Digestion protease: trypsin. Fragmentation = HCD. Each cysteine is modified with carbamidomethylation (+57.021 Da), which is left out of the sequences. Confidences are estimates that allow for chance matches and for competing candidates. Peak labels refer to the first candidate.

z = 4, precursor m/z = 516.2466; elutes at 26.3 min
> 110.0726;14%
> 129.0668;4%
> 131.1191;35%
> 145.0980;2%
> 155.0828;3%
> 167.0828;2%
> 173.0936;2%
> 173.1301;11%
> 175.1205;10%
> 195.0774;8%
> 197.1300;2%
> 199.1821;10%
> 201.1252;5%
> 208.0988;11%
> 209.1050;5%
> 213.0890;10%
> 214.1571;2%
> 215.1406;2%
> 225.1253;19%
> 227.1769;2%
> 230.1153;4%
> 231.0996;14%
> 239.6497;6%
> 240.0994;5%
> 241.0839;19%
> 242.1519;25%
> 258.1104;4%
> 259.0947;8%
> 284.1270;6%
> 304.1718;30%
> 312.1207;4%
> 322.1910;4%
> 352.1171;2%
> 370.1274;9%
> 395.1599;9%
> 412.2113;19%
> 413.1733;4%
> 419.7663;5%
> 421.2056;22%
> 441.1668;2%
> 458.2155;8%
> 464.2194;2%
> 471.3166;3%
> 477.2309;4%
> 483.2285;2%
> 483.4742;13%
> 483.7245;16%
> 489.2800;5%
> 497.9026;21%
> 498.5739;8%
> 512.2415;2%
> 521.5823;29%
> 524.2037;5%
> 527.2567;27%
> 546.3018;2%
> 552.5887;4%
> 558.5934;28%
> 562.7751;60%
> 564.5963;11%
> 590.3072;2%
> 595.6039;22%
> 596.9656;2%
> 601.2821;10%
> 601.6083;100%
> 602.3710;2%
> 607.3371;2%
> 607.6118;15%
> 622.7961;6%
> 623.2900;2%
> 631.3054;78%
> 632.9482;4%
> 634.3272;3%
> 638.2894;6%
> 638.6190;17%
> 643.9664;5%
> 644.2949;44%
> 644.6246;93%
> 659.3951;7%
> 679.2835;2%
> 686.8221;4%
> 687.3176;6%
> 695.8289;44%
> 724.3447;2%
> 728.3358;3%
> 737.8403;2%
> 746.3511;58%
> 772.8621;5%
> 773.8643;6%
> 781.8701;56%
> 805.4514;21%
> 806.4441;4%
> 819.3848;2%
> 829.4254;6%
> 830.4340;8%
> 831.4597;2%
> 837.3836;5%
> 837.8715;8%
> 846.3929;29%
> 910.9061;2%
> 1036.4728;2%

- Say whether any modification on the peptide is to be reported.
  Yes, modified as follows: deamidation on Q3.

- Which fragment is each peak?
  imm H 110.07, AT-CO internal 145.10, AT-H2O internal 155.08, AT internal 173.09, y1+ 175.12, HA internal 209.11, TE-H2O internal 213.09, a2+ 214.16, b2-NH3+ 225.13, QQ[+0.9840]-CO internal 230.12, TE internal 231.10, y3++ 239.65, Q[+0.9840]E-H2O internal 241.08, b2+ 242.15, QQ[+0.9840] internal 258.11, Q[+0.9840]E internal 259.09, y4++ 304.17, y2+ 322.19, y6++ 412.21, y10+++ 421.21, y11+++ 464.22, y12+++ 497.90, y13+++ 521.58, y8++ 527.26, y9++ 562.78, y14+++ 564.60, y4-NH3+ 590.31, y4+ 607.34, y15+++ 607.61, y10-NH3++ 622.80, y10++ 631.31, y11-H2O++ 686.82, y11-NH3++ 687.32, y11++ 695.83, y12-NH3++ 737.84, y12++ 746.35, y13-H2O++ 772.86, y13++ 781.87, y14-H2O++ 837.38, y14-NH3++ 837.87, y14++ 846.39, y15++ 910.91, y8-NH3+ 1036.47

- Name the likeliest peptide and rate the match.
  LQQ[+0.9840]EATEHATESEERFR, 98%

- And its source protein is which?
  EMILIN-1 (EMILIN1, Q9Y6C2), residues 692 to 708.

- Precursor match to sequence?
  Calculated m/z 516.2423 implies an error of +8.4 ppm.